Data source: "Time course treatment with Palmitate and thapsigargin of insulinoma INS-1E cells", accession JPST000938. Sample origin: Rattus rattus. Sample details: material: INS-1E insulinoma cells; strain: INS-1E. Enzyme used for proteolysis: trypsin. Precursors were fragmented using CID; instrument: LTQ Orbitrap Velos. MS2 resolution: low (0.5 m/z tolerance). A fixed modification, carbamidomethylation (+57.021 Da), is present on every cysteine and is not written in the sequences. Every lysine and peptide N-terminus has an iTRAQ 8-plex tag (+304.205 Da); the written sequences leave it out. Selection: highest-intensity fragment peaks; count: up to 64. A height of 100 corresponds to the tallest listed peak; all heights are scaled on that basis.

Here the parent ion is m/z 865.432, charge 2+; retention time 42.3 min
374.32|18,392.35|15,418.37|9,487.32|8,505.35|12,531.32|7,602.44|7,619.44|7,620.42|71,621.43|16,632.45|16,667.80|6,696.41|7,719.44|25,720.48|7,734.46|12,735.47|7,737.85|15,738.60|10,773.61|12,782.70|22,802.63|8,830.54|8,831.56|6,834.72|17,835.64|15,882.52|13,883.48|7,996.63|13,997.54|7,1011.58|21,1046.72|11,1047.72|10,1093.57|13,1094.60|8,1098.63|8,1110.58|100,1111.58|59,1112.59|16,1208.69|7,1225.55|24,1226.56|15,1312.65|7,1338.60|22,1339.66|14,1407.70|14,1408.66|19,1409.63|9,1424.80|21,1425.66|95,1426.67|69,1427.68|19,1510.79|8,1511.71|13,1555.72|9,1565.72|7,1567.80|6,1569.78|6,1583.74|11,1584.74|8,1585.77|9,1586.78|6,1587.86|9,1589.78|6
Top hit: SLDNNYSTLNER (prob. 0.99)
Calculated monoisotopic mass: 1728.8585 Da
Matched intensity: 55%
Bond coverage: 10 of 11
Source protein: Catenin delta 1 (Ctnnd1, A0ABK0LIE1)
Order not fixed by the main ion series: N10-E11
Peaks accounted for:
374.32|18 (?),392.35|15 (b(1)),418.37|9 (y(3)),487.32|8 (b(2)-H2O),505.35|12 (b(2)),531.32|7 (y(4)),602.44|7 (b(3)-H2O),619.44|7 (?),620.42|71 (b(3)),621.43|16 (b(3) isotope),632.45|16 (y(5)),667.80|6 (?),696.41|7 (?),719.44|25 (y(6)),720.48|7 (y(6) isotope),734.46|12 (b(4)),735.47|7 (b(4) isotope),737.85|15 (?),738.60|10 (?),773.61|12 (?),782.70|22 (?),802.63|8 (?),830.54|8 (b(5)-H2O),831.56|6 (?),834.72|17 (?),835.64|15 (?),882.52|13 (y(7)),883.48|7 (y(7) isotope),996.63|13 (y(8)),997.54|7 (y(8) isotope),1011.58|21 (b(6)),1046.72|11 (?),1047.72|10 (?),1093.57|13 (y(9)-NH3),1094.60|8 (y(9)-NH3 isotope),1098.63|8 (b(7)),1110.58|100 (y(9)),1111.58|59 (y(9) isotope),1112.59|16 (?),1208.69|7 (y(10)-NH3),1225.55|24 (y(10)),1226.56|15 (y(10) isotope),1312.65|7 (b(9)),1338.60|22 (y(11)),1339.66|14 (y(11) isotope),1407.70|14 (?),1408.66|19 (b(10)-H2O),1409.63|9 (b(10)-H2O isotope),1424.80|21 (?),1425.66|95 (?),1426.67|69 (?),1427.68|19 (?),1510.79|8 (?),1511.71|13 (?),1555.72|9 (b(11)),1565.72|7 (?),1567.80|6 (?),1569.78|6 (?),1583.74|11 (?),1584.74|8 (?),1585.77|9 (?),1586.78|6 (?),1587.86|9 (?),1589.78|6 (?)